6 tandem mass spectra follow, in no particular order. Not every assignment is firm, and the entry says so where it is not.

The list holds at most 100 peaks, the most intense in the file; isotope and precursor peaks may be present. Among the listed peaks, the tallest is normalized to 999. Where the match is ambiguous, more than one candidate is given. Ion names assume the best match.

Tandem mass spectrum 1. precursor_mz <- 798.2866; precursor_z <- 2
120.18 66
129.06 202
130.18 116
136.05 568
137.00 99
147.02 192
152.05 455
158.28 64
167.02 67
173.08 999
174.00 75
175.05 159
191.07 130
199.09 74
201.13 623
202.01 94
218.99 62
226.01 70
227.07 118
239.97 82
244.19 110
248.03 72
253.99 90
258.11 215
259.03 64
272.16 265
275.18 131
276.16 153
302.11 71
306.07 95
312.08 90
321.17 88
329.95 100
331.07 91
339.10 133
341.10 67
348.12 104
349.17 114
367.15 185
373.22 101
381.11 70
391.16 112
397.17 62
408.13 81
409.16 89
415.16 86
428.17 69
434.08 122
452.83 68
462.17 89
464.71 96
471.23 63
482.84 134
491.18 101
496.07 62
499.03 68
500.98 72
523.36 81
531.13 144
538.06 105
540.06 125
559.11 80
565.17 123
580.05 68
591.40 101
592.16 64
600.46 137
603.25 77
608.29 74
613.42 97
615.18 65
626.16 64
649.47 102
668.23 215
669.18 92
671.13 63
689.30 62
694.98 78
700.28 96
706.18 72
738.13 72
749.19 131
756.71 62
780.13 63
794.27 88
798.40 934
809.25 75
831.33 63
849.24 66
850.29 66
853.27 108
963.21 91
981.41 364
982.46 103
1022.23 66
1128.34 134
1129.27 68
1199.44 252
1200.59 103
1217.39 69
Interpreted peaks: 147.02 (y1) | 276.16 (y2) | 391.16 (y3) | 462.17 (y4) | 201.13 (b2) | 272.16 (b3) | 129.06 (y1-H2O) | 258.11 (y2-H2O) | 373.22 (y3-H2O) | 531.13 (y5-H3PO4) | 668.23 (y6-H3PO4) | 482.84 (y8-H3PO4^2) | 649.47 (y11-H3PO4^2) | 603.25 (b6-H3PO4) | 173.08 (a2) | 244.19 (a3) | 120.18 (F immonium) | 669.18 (y6-H3PO4 13C)
Possible identities:
  SLAFDS[Phospho]EHS[Phospho]ADEK, very strong, 99%
Modified residues: phosphorylation on S6 and phosphorylation on S9
Elemental formula: C60H92N16O31P2
Source protein: Histone-lysine N-methyltransferase, H3 lysine-36 specific (Nsd1, O88491)
Organism: Mus musculus

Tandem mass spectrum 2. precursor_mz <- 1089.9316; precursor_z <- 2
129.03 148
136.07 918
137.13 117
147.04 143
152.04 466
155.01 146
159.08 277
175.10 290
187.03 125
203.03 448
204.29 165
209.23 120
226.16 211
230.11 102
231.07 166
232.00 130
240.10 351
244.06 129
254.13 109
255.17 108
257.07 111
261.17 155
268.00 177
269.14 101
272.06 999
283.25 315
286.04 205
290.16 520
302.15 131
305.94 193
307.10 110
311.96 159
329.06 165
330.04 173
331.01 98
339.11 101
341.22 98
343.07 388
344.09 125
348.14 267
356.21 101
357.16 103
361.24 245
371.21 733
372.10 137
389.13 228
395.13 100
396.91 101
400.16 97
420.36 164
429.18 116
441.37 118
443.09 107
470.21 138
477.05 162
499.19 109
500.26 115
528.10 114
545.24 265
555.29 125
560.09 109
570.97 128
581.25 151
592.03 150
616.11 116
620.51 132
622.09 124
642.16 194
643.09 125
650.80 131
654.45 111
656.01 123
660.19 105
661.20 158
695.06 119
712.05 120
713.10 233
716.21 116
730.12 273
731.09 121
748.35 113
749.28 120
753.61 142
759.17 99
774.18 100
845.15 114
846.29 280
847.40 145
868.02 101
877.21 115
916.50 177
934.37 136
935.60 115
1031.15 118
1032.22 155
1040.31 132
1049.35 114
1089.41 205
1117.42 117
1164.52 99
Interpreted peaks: 147.04 (y1) | 261.17 (y2) | 477.05 (y4) | 759.17 (y6) | 846.29 (y7) | 1032.22 (y9) | 203.03 (b2) | 290.16 (b3) | 389.13 (b4) | 129.03 (y1-H2O) | 244.06 (y2-NH3) | 661.20 (y6-H3PO4) | 748.35 (y7-H3PO4) | 934.37 (y9-H3PO4) | 1049.35 (y10-H3PO4) | 272.06 (b3-H2O) | 371.21 (b4-H2O) | 470.21 (b5-H2O) | 175.10 (a2) | 847.40 (y7 13C)
Possible identities:
  MASVVPGQFDDADSS[Phospho]DSENK, moderate, 80%
  MASVVPGQFDDADS[Phospho]SDSENK, very weak, 10%
  MASVVPGQFDDADSSDS[Phospho]ENK, very weak, 5%
These differ only in where the modification sits.
Source protein: Serine/threonine-protein kinase RIO1 (Riok1, Q922Q2)
Organism: Mus musculus

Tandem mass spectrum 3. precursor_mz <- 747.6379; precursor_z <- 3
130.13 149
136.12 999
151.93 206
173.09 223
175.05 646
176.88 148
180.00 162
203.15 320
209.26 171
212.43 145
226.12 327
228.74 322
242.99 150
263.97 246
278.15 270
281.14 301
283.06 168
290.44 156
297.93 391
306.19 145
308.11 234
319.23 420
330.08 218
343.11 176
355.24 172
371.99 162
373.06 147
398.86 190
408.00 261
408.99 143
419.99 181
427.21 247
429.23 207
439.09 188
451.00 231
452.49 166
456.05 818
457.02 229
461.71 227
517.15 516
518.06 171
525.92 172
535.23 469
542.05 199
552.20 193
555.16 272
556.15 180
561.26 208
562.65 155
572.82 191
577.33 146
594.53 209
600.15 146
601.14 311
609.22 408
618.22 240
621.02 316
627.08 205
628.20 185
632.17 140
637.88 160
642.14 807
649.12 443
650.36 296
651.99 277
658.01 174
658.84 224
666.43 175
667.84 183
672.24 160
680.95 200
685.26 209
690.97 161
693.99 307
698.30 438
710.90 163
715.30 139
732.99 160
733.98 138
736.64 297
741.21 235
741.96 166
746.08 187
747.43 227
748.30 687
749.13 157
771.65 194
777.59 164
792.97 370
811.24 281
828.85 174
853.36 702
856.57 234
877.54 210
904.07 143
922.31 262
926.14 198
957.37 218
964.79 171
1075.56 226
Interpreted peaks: 175.05 (y1) | 319.23 (y3) | 456.05 (y4) | 228.74 (y4^2) | 555.16 (y5) | 642.14 (y6) | 853.36 (y8) | 203.15 (b2) | 922.31 (y9-H3PO4) | 811.24 (b8-H3PO4) | 715.30 (p-H3PO4^3) | 457.02 (y4 13C)
Possible identities:
  DSLSTHTS[Phospho]PSQS[Phospho]PNSVHGSR, weak, 50%
  DS[Phospho]LSTHTSPSQS[Phospho]PNSVHGSR, very weak, 15%
  DSLS[Phospho]THTSPSQS[Phospho]PNSVHGSR, very weak, 15%
  DSLSTHTSPS[Phospho]QS[Phospho]PNSVHGSR, very weak, 5%
  another sequence or form, very weak, 15%
These differ only in where the modification sits.
Source protein: Rabenosyn-5 (Rbsn, Q80Y56)
Organism: Mus musculus

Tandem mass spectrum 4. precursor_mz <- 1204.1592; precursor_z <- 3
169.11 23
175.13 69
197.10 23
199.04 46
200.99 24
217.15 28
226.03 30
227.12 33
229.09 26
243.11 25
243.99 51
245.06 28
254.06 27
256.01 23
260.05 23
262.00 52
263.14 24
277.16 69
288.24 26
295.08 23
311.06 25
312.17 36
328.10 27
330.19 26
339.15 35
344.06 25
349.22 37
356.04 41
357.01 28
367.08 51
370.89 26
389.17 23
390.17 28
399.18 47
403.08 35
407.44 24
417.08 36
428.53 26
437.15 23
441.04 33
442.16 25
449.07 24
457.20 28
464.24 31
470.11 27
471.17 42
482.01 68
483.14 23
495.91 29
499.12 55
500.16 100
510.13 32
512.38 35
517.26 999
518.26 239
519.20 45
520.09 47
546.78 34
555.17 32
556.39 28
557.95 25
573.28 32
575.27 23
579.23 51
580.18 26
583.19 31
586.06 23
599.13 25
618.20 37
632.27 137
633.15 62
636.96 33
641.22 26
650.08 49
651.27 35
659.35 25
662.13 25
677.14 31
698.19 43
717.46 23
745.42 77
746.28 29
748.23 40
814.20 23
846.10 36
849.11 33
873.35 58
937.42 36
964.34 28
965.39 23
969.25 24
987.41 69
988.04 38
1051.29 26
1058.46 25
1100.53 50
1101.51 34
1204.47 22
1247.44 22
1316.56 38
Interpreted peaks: 175.13 (y1) | 349.22 (y3) | 517.26 (y5) | 632.27 (y6) | 745.42 (y7) | 873.35 (y8) | 987.41 (y9) | 1100.53 (y10) | 1316.56 (y12) | 169.11 (b2) | 500.16 (y5-NH3) | 520.09 (b5-H3PO4) | 748.23 (b7-H3PO4) | 964.34 (b9-H3PO4) | 518.26 (y5 13C) | 746.28 (y7 13C) | 1101.51 (y10 13C)
Possible identities:
  APS[Phospho]S[Phospho]DLDTDAEGDDFELLDQSELNQLDPASSR, weak, 60%
  APSS[Phospho]DLDTDAEGDDFELLDQS[Phospho]ELNQLDPASSR, very weak, 20%
  APS[Phospho]SDLDTDAEGDDFELLDQS[Phospho]ELNQLDPASSR, very weak, 10%
  APSS[Phospho]DLDT[Phospho]DAEGDDFELLDQSELNQLDPASSR, very weak, 5%
These differ only in where the modification sits.
Source protein: Reticulophagy regulator 3 (Retreg3, Q9CQV4)
Organism: Mus musculus

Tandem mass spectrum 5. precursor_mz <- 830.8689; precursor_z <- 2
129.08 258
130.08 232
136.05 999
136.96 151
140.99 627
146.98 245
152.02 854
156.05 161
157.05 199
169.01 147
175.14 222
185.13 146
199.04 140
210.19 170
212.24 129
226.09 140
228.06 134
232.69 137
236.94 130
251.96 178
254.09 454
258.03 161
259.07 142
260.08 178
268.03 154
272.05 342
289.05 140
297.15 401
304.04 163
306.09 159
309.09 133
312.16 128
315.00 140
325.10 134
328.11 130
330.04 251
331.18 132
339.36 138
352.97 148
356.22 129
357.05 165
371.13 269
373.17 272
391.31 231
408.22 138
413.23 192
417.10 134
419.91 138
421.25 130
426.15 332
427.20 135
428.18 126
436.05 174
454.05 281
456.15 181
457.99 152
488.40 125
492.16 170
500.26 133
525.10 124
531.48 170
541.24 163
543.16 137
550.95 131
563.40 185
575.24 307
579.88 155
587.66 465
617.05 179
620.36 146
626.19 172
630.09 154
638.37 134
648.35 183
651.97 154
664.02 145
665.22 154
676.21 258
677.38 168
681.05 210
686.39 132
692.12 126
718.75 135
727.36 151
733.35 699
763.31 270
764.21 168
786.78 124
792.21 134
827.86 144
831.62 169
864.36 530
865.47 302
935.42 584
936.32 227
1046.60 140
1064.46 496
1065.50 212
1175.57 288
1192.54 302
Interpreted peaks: 146.98 (y1) | 260.08 (y2) | 373.17 (y3) | 575.24 (y5) | 676.21 (y6) | 763.31 (y7) | 864.36 (y8) | 935.42 (y9) | 1064.46 (y10) | 1192.54 (y11) | 272.05 (b3-H3PO4) | 371.13 (b4-H3PO4) | 764.21 (y7 13C) | 865.47 (y8 13C) | 936.32 (y9 13C) | 1065.50 (y10 13C)
Possible identities:
  DSS[Phospho]VQEATSTSDILK, weak, 55%
  DS[Phospho]SVQEATSTSDILK, weak, 45%
These differ only in where the modification sits.
Source protein: Serine/arginine repetitive matrix protein 1 (Srrm1, Q52KI8)
Organism: Mus musculus

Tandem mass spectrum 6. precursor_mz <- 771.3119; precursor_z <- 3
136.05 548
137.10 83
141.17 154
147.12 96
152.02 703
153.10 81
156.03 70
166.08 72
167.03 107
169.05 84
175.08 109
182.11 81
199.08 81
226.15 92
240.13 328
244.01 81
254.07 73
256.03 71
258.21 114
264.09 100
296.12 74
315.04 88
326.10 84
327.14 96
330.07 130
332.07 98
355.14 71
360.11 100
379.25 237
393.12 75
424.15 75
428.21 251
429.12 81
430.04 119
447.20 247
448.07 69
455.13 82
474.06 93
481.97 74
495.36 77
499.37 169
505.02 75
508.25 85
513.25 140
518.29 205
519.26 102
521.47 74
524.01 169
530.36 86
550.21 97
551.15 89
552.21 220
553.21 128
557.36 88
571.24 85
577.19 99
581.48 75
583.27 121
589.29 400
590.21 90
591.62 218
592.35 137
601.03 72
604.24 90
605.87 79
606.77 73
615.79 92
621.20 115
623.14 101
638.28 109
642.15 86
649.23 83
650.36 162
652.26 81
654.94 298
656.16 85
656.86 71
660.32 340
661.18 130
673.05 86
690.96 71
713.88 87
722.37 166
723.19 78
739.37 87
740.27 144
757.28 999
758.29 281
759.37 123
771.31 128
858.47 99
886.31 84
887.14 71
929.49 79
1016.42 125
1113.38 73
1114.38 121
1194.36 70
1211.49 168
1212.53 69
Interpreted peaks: 175.08 (y1) | 152.02 (y2^2) | 360.11 (y3) | 447.20 (y4) | 518.29 (y5) | 589.29 (y6) | 660.32 (y7) | 757.28 (y8) | 379.25 (y8^2) | 886.31 (y9) | 1211.49 (y13) | 654.94 (y14^2) | 258.21 (b3) | 656.86 (b13^2) | 713.88 (b14^2) | 571.24 (y6-H2O) | 240.13 (b3-H2O) | 513.25 (b6-H3PO4) | 739.37 (y8-H2O or b8-H3PO4) | 448.07 (y4 13C) | 590.21 (y6 13C) | 661.18 (y7 13C) | 758.29 (y8 13C) | 1212.53 (y13 13C)
Possible identities:
  ASVAS[Phospho]DPES[Phospho]PPGGNEPAAASGQR, weak, 60%
  AS[Phospho]VASDPES[Phospho]PPGGNEPAAASGQR, very weak, 35%
These differ only in where the modification sits.
Source protein: mRNA cap guanine-N(7) methyltransferase (Rnmt, Q9D0L8)
Organism: Mus musculus

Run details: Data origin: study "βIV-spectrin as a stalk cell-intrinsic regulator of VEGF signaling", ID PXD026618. This one is from Mus musculus. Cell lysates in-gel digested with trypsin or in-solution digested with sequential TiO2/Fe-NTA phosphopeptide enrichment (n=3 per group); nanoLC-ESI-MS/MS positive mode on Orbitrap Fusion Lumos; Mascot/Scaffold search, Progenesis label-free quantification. Recorded on Orbitrap Fusion Lumos. Fragment m/z values are accurate only to about 0.5.